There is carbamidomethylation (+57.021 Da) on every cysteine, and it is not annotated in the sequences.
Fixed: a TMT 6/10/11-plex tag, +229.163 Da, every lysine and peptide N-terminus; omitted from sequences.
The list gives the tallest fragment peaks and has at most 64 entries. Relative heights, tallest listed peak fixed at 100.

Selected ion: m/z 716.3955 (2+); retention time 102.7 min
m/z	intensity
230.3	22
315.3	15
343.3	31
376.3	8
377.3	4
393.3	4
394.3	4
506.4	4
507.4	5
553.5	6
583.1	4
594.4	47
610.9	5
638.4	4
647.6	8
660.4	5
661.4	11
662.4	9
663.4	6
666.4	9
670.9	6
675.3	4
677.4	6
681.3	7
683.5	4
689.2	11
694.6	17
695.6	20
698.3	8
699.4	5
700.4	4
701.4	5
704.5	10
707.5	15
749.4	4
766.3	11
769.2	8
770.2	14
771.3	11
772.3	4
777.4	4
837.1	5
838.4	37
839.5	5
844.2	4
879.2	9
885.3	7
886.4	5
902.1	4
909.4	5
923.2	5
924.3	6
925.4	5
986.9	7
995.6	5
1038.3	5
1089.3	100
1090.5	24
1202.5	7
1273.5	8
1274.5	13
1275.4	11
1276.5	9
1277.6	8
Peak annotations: y10 at 1089.3 | y5 at 594.4 | b6 at 838.4 | b1 at 343.3 | a1 at 315.3 | precursor-H2O++ at 707.5 | y7 at 766.3 | y8 at 879.2 | b4 at 666.4 | b3 at 553.5 | b6 M+1 at 839.5 | b7 at 909.4 | y7-NH3 at 749.4 | a4 at 638.4
Likeliest peptide: LPILGDACSTR
Certainty: 0.99
Monoisotopic mass: 1430.7754 Da
Explained intensity: 44%
Backbone bonds with an ion: 5 of 10
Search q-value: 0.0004
Source protein: WD repeat-containing protein 19 (WDR19, Q8NEZ3)
Protein positions: 350-360
Residues the ladder does not order: P2-I3, G5-D6, C8-R11

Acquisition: The origin of the sample is Homo sapiens. Experimental condition: run type: fraction series; material: hiPSC-derived pancreatic endocrine cells and adult pancreatic islets (mixed in TMT pool); extract: basic pH reversed-phase peptide fraction. Digestion was done with trypsin. The peptide ions were fragmented by CID; the mass spectrometer was Orbitrap Fusion. Fragment masses are of low resolution, good to about 0.5 m/z.